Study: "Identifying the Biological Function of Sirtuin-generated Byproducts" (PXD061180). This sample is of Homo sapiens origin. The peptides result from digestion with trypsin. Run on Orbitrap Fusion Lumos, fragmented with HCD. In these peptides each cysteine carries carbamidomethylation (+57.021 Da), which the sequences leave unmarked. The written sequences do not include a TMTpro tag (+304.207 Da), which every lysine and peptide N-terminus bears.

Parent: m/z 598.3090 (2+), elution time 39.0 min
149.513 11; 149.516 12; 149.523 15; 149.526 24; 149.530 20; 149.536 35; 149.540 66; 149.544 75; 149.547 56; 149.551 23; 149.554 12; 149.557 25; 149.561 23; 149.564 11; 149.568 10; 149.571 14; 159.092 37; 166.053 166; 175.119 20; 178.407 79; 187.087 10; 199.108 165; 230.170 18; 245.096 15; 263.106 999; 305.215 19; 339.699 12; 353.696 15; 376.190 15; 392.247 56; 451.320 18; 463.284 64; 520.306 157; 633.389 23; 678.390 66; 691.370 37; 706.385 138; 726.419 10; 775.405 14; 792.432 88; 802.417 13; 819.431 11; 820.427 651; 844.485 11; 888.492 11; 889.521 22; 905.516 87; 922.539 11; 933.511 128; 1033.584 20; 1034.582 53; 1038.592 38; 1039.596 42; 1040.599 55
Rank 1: SAGWNIPM[Oxidation]
Probability: 0.99
Formula: C47[13C]7H83N11[15N]2O15S; Theoretical neutral mass: 1194.6028 Da; Precursor error: +0.6 ppm; Intensity explained: 75%; Source protein: Serotransferrin (TF, Q29443); Protein positions: 143-150; Taxon: Bos taurus; Precursor neutral mass: 1194.603 Da; Order not shown by the fragments: none
What each peak is:
y2	263.106
b5	820.427
y1	166.053
y2-CH4SO	199.108
b3	520.306
b4	706.385
b6	933.511
a5	792.432
a6	905.516
a4	678.390
b2	463.284
b1	392.247
immonium W	159.092
cleaved tag	305.215
y3	376.190
y2-H2O	245.096
b5-H2O	802.417